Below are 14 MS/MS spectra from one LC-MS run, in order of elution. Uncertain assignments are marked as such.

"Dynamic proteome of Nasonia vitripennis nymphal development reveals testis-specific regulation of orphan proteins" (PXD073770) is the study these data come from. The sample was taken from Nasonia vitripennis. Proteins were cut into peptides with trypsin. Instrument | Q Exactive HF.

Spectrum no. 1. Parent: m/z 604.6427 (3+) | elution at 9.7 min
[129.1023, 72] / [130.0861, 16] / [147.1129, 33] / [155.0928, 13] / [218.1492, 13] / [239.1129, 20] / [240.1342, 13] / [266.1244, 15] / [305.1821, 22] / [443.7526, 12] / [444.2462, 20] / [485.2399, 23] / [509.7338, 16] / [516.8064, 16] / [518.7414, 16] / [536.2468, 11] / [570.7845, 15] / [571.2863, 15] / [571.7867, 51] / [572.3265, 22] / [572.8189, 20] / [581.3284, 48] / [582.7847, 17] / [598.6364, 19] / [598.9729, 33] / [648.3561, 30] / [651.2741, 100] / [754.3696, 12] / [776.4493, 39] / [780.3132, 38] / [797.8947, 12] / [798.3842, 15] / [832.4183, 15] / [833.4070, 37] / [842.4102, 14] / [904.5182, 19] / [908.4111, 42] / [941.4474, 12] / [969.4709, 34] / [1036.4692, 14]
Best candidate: SDREYASNISALSTLGK
Estimated probability: 0.45
Other contenders: something unlisted (prob. 0.55)
Marked peaks: b5 at 651.27, y1-H2O at 129.10, y12++ at 581.33, y8 at 776.45, b16++ at 833.41, y1 at 147.11, precursor-NH3+++ at 598.97, y12-H2O++ at 572.33, y12-NH3++ at 572.82, precursor-H2O+++ at 598.64, b9++ at 518.74, b9-H2O++ at 509.73, y1-NH3 at 130.09, b9 at 1036.47

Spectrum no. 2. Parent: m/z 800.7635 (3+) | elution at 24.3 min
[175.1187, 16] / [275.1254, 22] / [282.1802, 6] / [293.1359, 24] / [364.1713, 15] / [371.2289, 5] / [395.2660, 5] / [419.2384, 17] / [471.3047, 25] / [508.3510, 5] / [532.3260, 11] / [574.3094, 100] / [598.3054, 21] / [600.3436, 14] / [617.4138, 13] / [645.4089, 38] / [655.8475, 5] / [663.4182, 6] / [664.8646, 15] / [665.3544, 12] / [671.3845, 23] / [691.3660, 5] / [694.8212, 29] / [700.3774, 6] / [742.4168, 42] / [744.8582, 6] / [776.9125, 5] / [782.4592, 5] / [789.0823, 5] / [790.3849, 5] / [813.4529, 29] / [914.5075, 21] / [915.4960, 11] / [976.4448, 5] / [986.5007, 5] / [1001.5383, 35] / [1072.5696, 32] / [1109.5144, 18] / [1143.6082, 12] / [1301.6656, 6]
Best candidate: no confident match

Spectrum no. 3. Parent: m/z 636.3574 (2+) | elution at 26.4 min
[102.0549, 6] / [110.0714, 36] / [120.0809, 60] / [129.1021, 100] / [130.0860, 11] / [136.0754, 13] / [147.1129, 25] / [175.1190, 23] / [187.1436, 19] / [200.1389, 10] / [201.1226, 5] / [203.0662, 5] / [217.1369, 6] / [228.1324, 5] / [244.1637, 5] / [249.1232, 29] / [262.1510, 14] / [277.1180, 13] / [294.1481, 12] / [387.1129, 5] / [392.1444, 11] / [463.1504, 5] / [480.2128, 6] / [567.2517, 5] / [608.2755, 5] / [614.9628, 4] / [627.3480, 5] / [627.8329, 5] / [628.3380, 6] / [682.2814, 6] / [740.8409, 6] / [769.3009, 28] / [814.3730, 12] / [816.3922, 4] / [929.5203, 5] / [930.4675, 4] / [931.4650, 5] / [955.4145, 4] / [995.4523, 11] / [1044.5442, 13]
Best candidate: KVDQALNTLNR
Estimated probability: 0.85
Other contenders: something unlisted (prob. 0.15)
Marked peaks: y1 at 175.12, y9 at 1044.54, precursor-NH3++ M+1 at 628.34, precursor-H2O++ at 627.35, y8 at 929.52, precursor-NH3++ at 627.83

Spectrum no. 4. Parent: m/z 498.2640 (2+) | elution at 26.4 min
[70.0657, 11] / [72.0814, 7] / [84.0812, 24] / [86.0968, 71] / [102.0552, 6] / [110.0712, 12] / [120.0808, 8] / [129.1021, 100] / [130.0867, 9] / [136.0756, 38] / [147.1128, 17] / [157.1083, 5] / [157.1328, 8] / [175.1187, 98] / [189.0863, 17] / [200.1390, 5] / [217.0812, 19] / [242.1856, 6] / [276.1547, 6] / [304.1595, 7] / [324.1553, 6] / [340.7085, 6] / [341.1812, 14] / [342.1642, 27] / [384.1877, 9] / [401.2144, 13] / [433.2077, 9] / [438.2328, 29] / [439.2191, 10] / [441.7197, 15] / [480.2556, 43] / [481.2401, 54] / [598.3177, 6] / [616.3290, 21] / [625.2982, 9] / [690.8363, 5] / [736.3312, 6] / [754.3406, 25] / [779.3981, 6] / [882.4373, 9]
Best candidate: IKEWYEK
Estimated probability: 0.95
Marked peaks: y1-H2O at 129.10, imm. L/I at 86.10, imm. Y at 136.08, y5 at 754.34, imm. K-NH3 at 84.08, y1 at 147.11, y6++ at 441.72, y3 at 439.22, y4 at 625.30, y6 at 882.44, y1-NH3 at 130.09, y6-NH3++ at 433.21, b2 at 242.19, imm. E at 102.06, y2 at 276.15, y5-H2O at 736.33

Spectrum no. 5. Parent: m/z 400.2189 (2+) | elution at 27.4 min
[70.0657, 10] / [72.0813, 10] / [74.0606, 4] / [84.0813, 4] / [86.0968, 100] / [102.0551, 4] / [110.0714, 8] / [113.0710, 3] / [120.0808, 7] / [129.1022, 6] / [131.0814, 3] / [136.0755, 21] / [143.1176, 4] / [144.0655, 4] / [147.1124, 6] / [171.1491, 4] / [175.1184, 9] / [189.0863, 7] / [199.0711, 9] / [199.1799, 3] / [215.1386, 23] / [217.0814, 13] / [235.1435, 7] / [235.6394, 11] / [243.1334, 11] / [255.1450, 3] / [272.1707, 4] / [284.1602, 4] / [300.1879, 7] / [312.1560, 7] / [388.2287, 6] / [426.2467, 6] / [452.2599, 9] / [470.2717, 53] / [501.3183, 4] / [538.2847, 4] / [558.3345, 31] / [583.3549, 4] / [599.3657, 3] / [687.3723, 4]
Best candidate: DTIPTPR
Estimated probability: 0.60
Other contenders: something unlisted (prob. 0.40)
Marked peaks: imm. L/I at 86.10, y4 at 470.27, internal TI at 215.14, b2 at 217.08, y4++ at 235.64, imm. P at 70.07, y1 at 175.12, b2-H2O at 199.07, y4-H2O at 452.26, b3-H2O at 312.16, a2 at 189.09, y2 at 272.17, imm. T at 74.06, y5 at 583.35, y2-NH3 at 255.15

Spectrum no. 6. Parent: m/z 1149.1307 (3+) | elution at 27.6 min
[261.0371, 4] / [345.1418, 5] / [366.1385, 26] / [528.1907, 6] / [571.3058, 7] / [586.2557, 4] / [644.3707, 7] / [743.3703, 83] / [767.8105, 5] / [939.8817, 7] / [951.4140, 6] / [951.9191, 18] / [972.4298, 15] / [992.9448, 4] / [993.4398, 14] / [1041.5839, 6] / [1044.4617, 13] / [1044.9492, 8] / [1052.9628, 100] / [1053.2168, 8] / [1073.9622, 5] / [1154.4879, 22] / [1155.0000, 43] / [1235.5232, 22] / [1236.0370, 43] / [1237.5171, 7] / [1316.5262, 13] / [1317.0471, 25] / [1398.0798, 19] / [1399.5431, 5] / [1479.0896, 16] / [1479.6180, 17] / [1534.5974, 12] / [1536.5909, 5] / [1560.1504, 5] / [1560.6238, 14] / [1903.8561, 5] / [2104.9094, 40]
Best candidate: none found

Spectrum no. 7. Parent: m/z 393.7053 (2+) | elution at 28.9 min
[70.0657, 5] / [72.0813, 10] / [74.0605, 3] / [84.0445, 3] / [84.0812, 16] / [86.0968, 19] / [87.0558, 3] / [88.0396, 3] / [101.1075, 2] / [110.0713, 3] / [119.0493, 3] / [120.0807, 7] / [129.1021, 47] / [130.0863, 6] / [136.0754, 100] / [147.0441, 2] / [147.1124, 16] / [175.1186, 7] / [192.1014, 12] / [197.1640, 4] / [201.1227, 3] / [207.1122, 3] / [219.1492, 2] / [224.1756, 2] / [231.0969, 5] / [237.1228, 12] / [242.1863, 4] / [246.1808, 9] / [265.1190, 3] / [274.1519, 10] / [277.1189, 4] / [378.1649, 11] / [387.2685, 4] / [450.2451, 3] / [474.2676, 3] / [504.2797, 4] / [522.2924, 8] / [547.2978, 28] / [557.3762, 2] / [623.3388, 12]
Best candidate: not identified

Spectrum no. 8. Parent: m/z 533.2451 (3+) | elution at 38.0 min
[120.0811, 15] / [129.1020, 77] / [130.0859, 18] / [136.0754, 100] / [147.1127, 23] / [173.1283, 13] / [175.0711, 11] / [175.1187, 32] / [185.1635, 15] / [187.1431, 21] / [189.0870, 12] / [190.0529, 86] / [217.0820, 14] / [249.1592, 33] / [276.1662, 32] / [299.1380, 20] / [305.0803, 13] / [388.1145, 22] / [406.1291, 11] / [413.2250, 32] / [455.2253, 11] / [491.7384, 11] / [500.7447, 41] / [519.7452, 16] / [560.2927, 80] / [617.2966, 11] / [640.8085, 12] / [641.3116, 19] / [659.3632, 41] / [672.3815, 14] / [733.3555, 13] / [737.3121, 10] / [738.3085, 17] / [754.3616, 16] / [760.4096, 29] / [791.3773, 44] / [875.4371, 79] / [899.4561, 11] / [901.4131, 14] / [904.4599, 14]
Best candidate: no confident match

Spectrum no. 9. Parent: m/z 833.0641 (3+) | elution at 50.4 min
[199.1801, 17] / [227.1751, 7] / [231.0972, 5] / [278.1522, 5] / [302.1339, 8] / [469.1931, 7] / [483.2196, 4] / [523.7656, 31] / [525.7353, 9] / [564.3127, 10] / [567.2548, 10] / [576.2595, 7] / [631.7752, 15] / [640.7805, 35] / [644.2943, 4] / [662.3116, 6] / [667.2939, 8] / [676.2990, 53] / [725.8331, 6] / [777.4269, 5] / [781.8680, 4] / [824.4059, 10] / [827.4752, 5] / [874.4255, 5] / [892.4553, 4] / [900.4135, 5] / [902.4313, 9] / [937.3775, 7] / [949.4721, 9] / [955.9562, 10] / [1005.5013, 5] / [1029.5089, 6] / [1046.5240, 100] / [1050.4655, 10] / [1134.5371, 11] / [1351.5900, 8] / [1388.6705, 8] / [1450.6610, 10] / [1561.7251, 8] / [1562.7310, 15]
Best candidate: unidentified
A peptide near this m/z would explain some peaks: SVEM[Oxidation]HHEALTEAVPGDNVGFNVK (3+, m/z 832.73): y5 at 564.31, y7 at 777.43, y8 at 892.46, b8 at 937.38, y9 at 949.47, y10 at 1046.52, b9 at 1050.47, b12 at 1351.59, b13 at 1450.66

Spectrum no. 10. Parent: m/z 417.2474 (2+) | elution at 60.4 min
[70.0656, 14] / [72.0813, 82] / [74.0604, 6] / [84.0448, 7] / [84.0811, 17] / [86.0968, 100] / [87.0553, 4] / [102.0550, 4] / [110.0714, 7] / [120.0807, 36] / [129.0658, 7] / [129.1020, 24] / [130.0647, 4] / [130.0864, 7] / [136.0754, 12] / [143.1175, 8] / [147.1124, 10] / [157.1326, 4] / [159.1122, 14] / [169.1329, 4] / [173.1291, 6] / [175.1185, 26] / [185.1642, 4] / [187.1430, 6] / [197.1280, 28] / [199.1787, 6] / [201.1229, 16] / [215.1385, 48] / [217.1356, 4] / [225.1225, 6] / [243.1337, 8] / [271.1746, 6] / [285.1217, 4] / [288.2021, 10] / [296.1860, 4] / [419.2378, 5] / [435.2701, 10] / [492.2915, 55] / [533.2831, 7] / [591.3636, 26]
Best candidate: EIVGFLR
Estimated probability: 0.85
Other contenders: something unlisted (prob. 0.15)
Marked peaks: imm. L/I at 86.10, imm. V at 72.08, y4 at 492.29, a2 at 215.14, imm. F at 120.08, y1 at 175.12, y5 at 591.36, y2 at 288.20, y3 at 435.27, b2 at 243.13, imm. E-H2O at 84.04, b2-H2O at 225.12, y2-NH3 at 271.17, a1 at 102.06, y5++ at 296.19

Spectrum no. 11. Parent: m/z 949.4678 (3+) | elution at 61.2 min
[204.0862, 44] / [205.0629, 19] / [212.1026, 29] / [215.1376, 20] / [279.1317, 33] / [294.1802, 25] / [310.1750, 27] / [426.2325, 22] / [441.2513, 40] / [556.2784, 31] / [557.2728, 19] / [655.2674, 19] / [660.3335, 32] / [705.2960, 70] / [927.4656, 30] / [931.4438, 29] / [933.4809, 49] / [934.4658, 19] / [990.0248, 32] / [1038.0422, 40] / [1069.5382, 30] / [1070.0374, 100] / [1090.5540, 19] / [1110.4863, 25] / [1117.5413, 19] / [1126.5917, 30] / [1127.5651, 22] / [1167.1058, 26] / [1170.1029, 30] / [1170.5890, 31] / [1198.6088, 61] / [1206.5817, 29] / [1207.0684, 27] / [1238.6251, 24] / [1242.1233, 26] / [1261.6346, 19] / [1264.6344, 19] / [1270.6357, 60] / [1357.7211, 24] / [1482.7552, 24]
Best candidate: no peptide assigned

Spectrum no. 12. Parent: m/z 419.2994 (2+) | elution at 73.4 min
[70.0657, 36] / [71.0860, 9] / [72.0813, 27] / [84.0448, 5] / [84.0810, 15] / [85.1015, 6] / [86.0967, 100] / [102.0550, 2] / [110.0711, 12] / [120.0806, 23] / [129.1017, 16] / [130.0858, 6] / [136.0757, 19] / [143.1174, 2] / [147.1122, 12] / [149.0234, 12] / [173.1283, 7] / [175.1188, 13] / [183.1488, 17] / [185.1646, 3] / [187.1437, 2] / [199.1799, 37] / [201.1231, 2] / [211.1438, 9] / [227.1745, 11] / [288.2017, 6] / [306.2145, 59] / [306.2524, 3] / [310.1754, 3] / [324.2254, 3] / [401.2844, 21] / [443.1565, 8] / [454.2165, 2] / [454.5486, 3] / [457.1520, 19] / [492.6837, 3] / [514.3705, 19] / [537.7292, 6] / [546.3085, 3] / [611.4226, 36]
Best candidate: LLPLIIR
Estimated probability: 0.70
Other contenders: IIPILLR (prob. 0.05); something unlisted (prob. 0.25)
Leucine and isoleucine cannot be told apart here.
Marked peaks (top candidate): imm. L/I at 86.10, y5++ at 306.21, a2 at 199.18, y5 at 611.42, imm. P at 70.07, y3 at 401.28, y4 at 514.37, internal LP-CO at 183.15, y1 at 175.12, b2 at 227.17, internal LP at 211.14, y2 at 288.20, b3 at 324.23

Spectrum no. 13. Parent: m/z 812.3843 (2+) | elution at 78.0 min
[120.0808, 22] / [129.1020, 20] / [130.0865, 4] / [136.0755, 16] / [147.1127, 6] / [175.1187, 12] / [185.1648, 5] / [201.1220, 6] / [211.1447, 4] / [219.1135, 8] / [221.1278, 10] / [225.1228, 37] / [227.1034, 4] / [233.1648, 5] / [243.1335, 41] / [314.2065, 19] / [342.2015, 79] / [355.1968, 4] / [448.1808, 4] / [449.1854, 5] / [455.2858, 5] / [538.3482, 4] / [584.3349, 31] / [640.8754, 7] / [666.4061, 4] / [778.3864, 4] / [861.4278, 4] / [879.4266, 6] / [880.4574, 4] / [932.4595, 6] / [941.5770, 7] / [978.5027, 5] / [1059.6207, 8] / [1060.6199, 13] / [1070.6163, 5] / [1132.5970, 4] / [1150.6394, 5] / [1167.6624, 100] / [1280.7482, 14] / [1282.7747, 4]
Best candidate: no peptide assigned

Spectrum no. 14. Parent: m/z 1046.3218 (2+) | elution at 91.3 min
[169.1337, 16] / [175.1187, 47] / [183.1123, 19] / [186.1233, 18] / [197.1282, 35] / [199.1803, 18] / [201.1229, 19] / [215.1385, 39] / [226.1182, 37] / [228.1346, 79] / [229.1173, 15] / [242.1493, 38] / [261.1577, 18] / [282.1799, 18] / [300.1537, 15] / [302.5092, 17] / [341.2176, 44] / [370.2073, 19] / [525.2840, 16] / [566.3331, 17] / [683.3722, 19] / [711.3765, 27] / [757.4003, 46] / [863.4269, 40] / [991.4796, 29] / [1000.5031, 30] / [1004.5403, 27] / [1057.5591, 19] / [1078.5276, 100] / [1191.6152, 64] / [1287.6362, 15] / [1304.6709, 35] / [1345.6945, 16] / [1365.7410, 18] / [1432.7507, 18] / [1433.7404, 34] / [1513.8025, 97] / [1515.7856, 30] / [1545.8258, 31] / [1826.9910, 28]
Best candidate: no reliable match